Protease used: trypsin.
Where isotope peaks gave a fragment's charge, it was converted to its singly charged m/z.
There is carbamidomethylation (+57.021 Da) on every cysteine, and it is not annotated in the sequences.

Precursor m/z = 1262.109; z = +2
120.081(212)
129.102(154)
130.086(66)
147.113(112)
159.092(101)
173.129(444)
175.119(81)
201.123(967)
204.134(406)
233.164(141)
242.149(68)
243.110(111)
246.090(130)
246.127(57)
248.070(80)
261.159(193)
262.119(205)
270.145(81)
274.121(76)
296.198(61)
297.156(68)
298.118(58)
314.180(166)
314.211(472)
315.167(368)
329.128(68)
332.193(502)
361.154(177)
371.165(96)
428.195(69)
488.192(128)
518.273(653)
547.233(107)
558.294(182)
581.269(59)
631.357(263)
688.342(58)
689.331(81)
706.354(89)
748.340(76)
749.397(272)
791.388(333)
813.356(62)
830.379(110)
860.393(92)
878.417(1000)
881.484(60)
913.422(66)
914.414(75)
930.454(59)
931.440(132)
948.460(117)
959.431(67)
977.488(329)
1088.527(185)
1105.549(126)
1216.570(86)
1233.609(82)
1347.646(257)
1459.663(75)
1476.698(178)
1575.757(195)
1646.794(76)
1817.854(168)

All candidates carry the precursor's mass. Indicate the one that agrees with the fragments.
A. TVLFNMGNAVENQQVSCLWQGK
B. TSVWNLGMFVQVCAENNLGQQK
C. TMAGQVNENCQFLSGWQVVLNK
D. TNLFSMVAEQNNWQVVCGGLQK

Option A. Counting the matched b and y ions gives 19 for A, 2 for B, 3 for C and 1 for D.

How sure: secure, 99%
Peaks accounted for: 120.08 = immonium F | 129.10 = y1-H2O | 130.09 = y1-NH3 | 147.11 = y1 | 159.09 = immonium W | 173.13 = a2 | 201.12 = b2 | 204.13 = y2 | 233.16 = internal-LF-CO | 243.11 = internal-NQ | 246.09 = internal-NM | 246.13 = internal-CL-CO | 248.07 = internal-SC | 261.16 = internal-LF | 262.12 = internal-FN | 274.12 = internal-CL | 296.20 = b3-H2O | 314.18 = y3-H2O | 314.21 = b3 | 315.17 = y3-NH3 | 332.19 = y3 | 361.15 = internal-SCL | 371.17 = internal-NQQ | 518.27 = y4 | 547.23 = internal-SCLW | 558.29 = b5-NH3 | 631.36 = y5 | 688.34 = b6-H2O | 689.33 = b6-NH3 | 706.35 = b6 | 791.39 = y6 | 860.39 = b8-NH3 | 878.42 = y7 | 930.45 = b9-H2O | 931.44 = b9-NH3 | 948.46 = b9 | 977.49 = y8 | 1088.53 = y9-NH3 | 1105.55 = y9 | 1216.57 = y10-NH3 | 1233.61 = y10 | 1347.65 = y11 | 1459.66 = y12-NH3 | 1476.70 = y12 | 1575.76 = y13 | 1646.79 = y14 | 1817.85 = y16